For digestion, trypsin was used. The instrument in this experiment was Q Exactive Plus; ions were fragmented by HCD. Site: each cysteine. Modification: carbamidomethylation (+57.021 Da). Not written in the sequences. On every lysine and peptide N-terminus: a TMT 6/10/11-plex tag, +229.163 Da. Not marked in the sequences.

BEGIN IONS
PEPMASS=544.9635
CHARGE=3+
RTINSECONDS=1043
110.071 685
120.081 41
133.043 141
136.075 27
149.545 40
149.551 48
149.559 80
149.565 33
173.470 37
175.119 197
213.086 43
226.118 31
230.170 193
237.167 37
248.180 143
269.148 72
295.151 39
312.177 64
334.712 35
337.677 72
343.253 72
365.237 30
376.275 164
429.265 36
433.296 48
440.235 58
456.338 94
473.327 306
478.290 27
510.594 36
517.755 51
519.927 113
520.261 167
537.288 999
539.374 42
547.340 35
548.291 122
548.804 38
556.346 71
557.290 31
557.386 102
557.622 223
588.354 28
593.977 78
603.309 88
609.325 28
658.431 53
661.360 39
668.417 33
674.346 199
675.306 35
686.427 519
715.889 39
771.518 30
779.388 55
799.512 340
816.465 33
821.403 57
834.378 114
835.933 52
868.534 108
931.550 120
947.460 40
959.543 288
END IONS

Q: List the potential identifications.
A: LLTELCHPQHR
Probability correct: 0.85
Runners-up: LLTEICHPQHR [0.15]
The I/L forms fit the peaks equally well.

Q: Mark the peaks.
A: 110.07 [H immonium], 133.04 [C(cam) immonium], 175.12 [y1+], 226.12 [int PQ], 230.17 [whole tag], 269.15 [y4++], 295.15 [y2-NH3+], 312.18 [y2+], 337.68 [y5++], 343.25 [b1+], 440.24 [y3+], 456.34 [b2+], 520.26 [y4-NH3+], 537.29 [y4+], 539.37 [b3-H2O+], 548.80 [b7++], 557.39 [b3+], 658.43 [a4+], 661.36 [b9++], 668.42 [b4-H2O+], 674.35 [y5+], 686.43 [b4+], 771.52 [a5+], 799.51 [b5+], 834.38 [y6+], 931.55 [a6+], 947.46 [y7+], 959.54 [b6+]

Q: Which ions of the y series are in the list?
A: y1, y2, y3, y4, y5, y6 and y7.

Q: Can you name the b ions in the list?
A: b1, b2, b3, b4, b5, b6, b7 and b9.

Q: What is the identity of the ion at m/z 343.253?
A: The signal at m/z 343.253 is annotated b1+: the first residue (L), charge 1+.

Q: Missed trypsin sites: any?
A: No site was missed.